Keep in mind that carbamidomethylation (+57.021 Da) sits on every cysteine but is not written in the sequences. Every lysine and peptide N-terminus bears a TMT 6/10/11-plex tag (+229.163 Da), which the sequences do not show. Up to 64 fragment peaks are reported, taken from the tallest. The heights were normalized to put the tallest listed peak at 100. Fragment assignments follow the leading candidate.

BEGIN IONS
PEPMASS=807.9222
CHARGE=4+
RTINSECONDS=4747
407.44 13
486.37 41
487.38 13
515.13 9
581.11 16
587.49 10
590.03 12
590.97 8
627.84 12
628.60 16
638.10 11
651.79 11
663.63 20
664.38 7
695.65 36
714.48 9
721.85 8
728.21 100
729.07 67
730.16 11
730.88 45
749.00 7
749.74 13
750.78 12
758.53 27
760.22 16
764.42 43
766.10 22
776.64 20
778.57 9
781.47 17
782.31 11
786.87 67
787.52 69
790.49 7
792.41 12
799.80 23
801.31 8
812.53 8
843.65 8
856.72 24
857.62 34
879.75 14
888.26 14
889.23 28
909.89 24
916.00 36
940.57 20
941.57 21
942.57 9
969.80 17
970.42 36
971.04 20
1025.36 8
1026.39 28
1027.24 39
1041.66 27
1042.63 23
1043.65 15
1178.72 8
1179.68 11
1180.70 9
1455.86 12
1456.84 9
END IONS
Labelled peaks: {"y4": 486.37, "y6": 714.48, "y8": 940.57, "y9": 1041.66, "y10": 1178.72, "y10 2+": 590.03, "y15 2+": 888.26, "b1": 587.49, "b3 2+": 407.44, "b6 2+": 515.13, "b8 2+": 627.84, "b9 2+": 663.63, "b10 2+": 728.21, "b12 2+": 856.72, "b14 2+": 969.80, "b15 2+": 1026.39, "b11 2+ or y21-H2O 3+": 776.64, "y4 isotope": 487.38}
Call: KPEASGPEAEPCPELHTEPVEPLTR
Estimated confidence: 99%
Modified residues: only the fixed ones | Theoretical neutral mass: 3227.6538 Da | Matched intensity: 29% | Backbone bonds with an ion: 13 of 24 | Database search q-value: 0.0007 | Protein match: WD repeat-containing protein 91 (WDR91, A4D1P6) | Protein's organism: Homo sapiens | Measured neutral mass: 3227.660 Da

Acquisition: Species of origin: Homo sapiens. Sample conditions: run type: fraction series; strain: Jurkat; material: cells; health: T-cell acute lymphoblastic leukemia cell line; time: 4 hours; tmt channels: vehicle (DMSO) x3, ALV1 1 µM, ALV2 1 µM; fraction: 24. Proteolysis: trypsin. MS instrument: Orbitrap Fusion Lumos | fragmentation: CID. Fragment m/z values are accurate only to about 0.5.